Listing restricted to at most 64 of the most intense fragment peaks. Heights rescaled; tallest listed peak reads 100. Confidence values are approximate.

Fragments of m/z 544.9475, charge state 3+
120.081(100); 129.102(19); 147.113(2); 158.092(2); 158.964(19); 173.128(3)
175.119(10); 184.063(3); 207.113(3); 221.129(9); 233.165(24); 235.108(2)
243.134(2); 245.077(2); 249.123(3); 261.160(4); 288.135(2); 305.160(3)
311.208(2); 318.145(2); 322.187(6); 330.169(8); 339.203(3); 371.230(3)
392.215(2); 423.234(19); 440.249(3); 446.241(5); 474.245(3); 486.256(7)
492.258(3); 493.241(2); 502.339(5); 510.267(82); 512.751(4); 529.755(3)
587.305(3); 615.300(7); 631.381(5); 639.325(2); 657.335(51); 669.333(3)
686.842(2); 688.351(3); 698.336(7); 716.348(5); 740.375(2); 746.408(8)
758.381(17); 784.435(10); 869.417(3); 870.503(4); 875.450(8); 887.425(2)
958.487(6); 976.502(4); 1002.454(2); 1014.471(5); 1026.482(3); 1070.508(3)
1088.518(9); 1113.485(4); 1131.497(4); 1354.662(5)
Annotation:
  175.119 y1 +R
  322.187 y2 +F
  423.234 y3 +T
  510.267 y4 +S
  657.335 y5 +F
  758.381 y6 +T
  887.425 y7 +E
  1002.454 y8 +D
  1131.497 y9 +E
  686.842 y11++ +KI
  261.160 b2 +FI
  502.339 b4 +KI
  631.381 b5 +E
  746.408 b6 +D
  875.450 b7 +E
  976.502 b8 +T
  158.092 y1-NH3
  305.160 y2-NH3
  492.258 y4-H2O
  493.241 y4-NH3
  639.325 y5-H2O
  740.375 y6-H2O
  869.417 y7-H2O
  1113.485 y9-H2O
  1354.662 y11-H2O
  958.487 b8-H2O
  233.165 a2
  207.113 internal FS-CO
  221.129 internal TF-CO
  235.108 internal FS
  243.134 internal IE
  245.077 internal ED
  249.123 internal TF
  371.230 internal KIE
  486.256 internal KIED
  120.081 imm. F
Putative peptide: FIKIEDETFSTFR, 0.99
Precursor error: +0.7 ppm
Backbone bonds with an ion: 10 of 12
Protein: Ammonia monooxygenase subunit B (amoB, A0A2I7UGI0)
Protein positions: 41-53
Organism: Candidatus Nitrosocaldus

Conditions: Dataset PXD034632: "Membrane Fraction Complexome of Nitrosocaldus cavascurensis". The sample was prepared from Candidatus Nitrosocaldus cavascurensis. The sample: material: cell membrane fraction; medium: freshwater medium with 1 mM ammonium chloride and 1 mM pyruvate; setting: bioreactor batch culture at 68 °C, pH 7.0; extract: n-dodecyl-beta-D-maltoside solubilized membrane proteins, blue-native PAGE gel bands. Peptides were produced with trypsin as the protease. Note that the instrument was Q Exactive HF. Peaks come from MaxQuant's processed lists, in which most multiply charged fragments are given as 1+.